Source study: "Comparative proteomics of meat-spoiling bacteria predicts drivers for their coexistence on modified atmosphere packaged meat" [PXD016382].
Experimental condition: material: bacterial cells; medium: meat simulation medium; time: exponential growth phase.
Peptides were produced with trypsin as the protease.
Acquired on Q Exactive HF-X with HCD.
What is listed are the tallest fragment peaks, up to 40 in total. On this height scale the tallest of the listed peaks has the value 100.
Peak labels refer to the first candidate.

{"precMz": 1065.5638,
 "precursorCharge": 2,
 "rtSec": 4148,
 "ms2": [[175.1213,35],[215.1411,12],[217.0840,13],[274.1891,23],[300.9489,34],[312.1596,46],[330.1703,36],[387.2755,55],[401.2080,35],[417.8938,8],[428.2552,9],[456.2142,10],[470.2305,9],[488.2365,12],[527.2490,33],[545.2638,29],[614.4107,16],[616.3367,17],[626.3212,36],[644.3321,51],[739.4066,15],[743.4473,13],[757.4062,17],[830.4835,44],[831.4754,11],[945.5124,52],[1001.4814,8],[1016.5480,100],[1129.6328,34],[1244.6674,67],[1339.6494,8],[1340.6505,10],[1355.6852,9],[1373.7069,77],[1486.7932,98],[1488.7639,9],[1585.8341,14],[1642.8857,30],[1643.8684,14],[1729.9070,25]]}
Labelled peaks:
  175.1213 y(1)
  274.1891 y(2)
  387.2755 y(3)
  614.4107 y(5)
  743.4473 y(6)
  830.4835 y(7)
  945.5124 y(8)
  1016.5480 y(9)
  1129.6328 y(10)
  1244.6674 y(11)
  1373.7069 y(12)
  1486.7932 y(13)
  1642.8857 y(15)
  1729.9070 y(16)
  217.0840 b(2)
  330.1703 b(3)
  401.2080 b(4)
  488.2365 b(5)
  545.2638 b(6)
  644.3321 b(7)
  1001.4814 b(10)
  1355.6852 y(12)-H2O
  312.1596 b(3)-H2O
  470.2305 b(5)-H2O
  527.2490 b(6)-H2O
  626.3212 b(7)-H2O
  739.4066 b(8)-H2O
  616.3367 a(7)
  215.1411 int. TL
Call: DTLASGVLEDIADSENILVR
Reliability: 0.99
Neutral mass: 2129.113 Da
Order not shown by the fragments: D1-T2, N16-I17